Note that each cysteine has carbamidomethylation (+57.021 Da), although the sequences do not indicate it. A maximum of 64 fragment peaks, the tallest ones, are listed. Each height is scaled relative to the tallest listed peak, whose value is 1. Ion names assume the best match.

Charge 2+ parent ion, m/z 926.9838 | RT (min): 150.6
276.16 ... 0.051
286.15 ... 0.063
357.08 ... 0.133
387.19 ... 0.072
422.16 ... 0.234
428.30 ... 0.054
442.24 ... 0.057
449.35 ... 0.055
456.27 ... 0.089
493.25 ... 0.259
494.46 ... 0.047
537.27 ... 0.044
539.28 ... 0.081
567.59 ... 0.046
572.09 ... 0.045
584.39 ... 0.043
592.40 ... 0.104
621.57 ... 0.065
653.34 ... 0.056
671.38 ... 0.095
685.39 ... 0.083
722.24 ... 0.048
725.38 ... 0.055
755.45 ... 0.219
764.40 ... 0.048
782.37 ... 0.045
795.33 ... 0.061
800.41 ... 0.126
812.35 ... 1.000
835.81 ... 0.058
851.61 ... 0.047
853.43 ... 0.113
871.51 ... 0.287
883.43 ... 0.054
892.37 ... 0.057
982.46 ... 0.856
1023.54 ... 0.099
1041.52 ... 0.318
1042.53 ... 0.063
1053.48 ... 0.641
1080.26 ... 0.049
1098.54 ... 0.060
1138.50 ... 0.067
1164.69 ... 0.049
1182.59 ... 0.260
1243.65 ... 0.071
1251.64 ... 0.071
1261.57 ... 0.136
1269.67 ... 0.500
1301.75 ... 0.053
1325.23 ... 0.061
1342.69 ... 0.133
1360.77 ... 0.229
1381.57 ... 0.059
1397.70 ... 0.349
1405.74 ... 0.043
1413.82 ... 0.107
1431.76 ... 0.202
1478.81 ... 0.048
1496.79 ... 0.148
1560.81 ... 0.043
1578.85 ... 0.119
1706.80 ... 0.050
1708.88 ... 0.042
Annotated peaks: y3 (422.16); y4 (493.25); y5 (592.40); y6 (755.45); y7 (812.35); y9 (982.46); y10 (1053.48); y11 (1182.59); y12 (1269.67); y13 (1397.70); y14 (1496.79); b3 (286.15); b4 (357.08); b5 (456.27); b6 (584.39); b7 (671.38); b8 (800.41); b9 (871.51); b11 (1041.52); b12 (1098.54); b13 (1261.57); b14 (1360.77); b15 (1431.76); b16 (1578.85); b17 (1706.80); y7-NH3 (795.33); y11-H2O (1164.69); y12-H2O (1251.64); y14-H2O (1478.81); b7-H2O (653.34); b8-H2O (782.37); b9-H2O (853.43); b11-H2O (1023.54); b13-H2O (1243.65); b14-H2O (1342.69); b15-H2O (1413.82); b16-H2O (1560.81); a5 (428.30); b11 13C (1042.53)
First choice: DLGAVQSEAGLGYVAFQK
Chance of being right: 0.99
Lower-ranked matches: none close
Mods: none
Formula: C83H129N21O27
Cleavages seen: 14 of 17
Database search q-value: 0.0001
Precursor neutral mass: 1851.953 Da

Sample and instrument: Source species: Leishmania donovani. The proteins were cleaved with trypsin. Source instrument: LTQ Orbitrap Velos. Fragment tolerance: 0.5 m/z.